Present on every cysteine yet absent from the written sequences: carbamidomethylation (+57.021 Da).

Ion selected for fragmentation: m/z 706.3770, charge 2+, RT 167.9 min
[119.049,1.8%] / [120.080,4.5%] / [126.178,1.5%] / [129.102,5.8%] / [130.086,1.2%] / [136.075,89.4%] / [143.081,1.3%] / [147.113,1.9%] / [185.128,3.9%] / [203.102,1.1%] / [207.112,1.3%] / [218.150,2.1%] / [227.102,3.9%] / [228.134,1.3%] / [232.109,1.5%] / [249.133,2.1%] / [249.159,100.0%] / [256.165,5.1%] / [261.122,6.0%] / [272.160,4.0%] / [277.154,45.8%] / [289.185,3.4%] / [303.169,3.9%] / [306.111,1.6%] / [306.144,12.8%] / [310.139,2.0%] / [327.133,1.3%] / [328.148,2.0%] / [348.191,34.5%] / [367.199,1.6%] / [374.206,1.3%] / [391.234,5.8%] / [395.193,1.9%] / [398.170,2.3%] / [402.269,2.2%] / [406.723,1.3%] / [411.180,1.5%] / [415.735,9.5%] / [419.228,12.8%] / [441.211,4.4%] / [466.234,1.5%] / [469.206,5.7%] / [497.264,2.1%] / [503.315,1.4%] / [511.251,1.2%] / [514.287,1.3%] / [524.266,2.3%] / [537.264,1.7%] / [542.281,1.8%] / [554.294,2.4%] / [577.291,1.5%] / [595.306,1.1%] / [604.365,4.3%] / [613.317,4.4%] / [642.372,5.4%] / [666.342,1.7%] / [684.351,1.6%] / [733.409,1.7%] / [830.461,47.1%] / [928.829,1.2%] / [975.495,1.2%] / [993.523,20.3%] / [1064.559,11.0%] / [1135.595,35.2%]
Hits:
#1 YIAAYPETTLAAK | 99%
PTMs: none; Elemental formula: C66H102N14O20; Precursor mass error: -0.0 ppm; Cleavages seen: 11 of 12; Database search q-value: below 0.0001
Fragment matches:
  147.113 y(1)
  218.150 y(2)
  289.185 y(3)
  402.269 y(4)
  503.315 y(5)
  604.365 y(6)
  733.409 y(7)
  830.461 y(8)
  415.735 y(8)++
  993.523 y(9)
  497.264 y(9)++
  1064.559 y(10)
  1135.595 y(11)
  277.154 b(2)
  348.191 b(3)
  419.228 b(4)
  129.102 y(1)-H2O
  130.086 y(1)-NH3
  272.160 y(3)-NH3
  524.266 y(10)-NH3++
  249.159 a(2)
  391.234 a(4)
  143.081 int(AA)
  185.128 int(IA)
  203.102 int(TT)
  227.102 int(PE)
  256.165 int(IAA)
  261.122 int(YP)
  306.144 int(AAY)
  310.139 int(PET-H2O)
  328.148 int(PET)
  542.281 int(PETTL)
  613.317 int(PETTLA)
  136.075 immonium Y

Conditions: Derived from Trichoplax sp. H2. The proteins underwent trypsin digestion. Fragmentation was carried out by HCD, with Q Exactive as the instrument.